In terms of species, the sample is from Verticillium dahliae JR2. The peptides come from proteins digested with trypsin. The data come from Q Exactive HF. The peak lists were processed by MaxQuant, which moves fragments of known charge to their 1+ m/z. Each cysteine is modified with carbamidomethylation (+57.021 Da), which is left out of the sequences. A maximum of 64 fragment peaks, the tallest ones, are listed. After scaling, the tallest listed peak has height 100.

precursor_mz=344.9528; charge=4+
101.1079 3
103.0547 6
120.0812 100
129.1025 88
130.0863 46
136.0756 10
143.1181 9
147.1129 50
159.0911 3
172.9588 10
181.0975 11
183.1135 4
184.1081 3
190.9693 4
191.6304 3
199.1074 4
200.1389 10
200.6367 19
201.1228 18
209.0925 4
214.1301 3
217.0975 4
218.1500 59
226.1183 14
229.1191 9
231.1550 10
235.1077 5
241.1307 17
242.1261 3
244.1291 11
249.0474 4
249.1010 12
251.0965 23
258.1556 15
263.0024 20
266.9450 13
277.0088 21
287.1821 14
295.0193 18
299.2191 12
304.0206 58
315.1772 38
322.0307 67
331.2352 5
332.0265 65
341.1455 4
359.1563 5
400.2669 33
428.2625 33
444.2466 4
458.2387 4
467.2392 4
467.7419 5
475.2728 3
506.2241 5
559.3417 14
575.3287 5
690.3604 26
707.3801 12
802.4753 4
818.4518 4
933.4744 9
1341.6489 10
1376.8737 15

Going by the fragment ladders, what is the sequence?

Precursor at m/z 344.9528 and 4+, hence neutral mass 1375.782 Da.

Reading the y ions from the C-terminus, with water plus a proton (19.018) as the start:
y1 147.1129: +128.0951 = K
y2 218.1500: +71.0371 = A
y3 331.2352: +113.0852 = L/I
y5 559.3417: +228.1065 = a gap that could be D + L/I, or E + V, or M + P
y7 802.4753: +243.1336 = a gap that could be D + K, or R + S
Step from the last y ion to MH+: 574.31 = an unassigned stretch

Stepping through the b ions from the N-terminus, beginning from a proton (1.007):
b2 258.1556: +257.1483 = a gap that could be E + K, or R + T
b3 315.1772: +57.0216 = G
b4 428.2625: +113.0853 = L/I
b5 575.3287: +147.0662 = F
b6 690.3604: +115.0317 = D
b7 818.4518: +128.0914 = K
b8 933.4744: +115.0226 = D

Given the precursor mass, the b ion at 933.4744 and the y ion at 331.2352 break bonds that are 113.09 apart: L/I

From these steps alone: <257.1483>GLFDKDLLAK. Any L could be I.

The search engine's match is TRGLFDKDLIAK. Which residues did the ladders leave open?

257.1483 = TR (calculated 257.149)
Whole peptide: calculated 1375.782 Da, measured 1375.782.

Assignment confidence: secure, 99%
Peak labels:
mz,ion
147.11,y1
218.15,y2
331.24,y3
559.34,y5
802.48,y7
475.27,y8++
258.16,b2
315.18,b3
428.26,b4
575.33,b5
690.36,b6
818.45,b7
933.47,b8
467.24,b8++
129.10,y1-H2O
130.09,y1-NH3
200.14,y2-H2O
201.12,y2-NH3
241.13,b2-NH3
458.24,b8-H2O++
287.18,a3
400.27,a4
214.13,int. RG
229.12,int. DL
244.13,int. DK
359.16,int. DKD
506.22,int. FDKD
101.11,imm. K
120.08,imm. F
467.74,b8++ iso1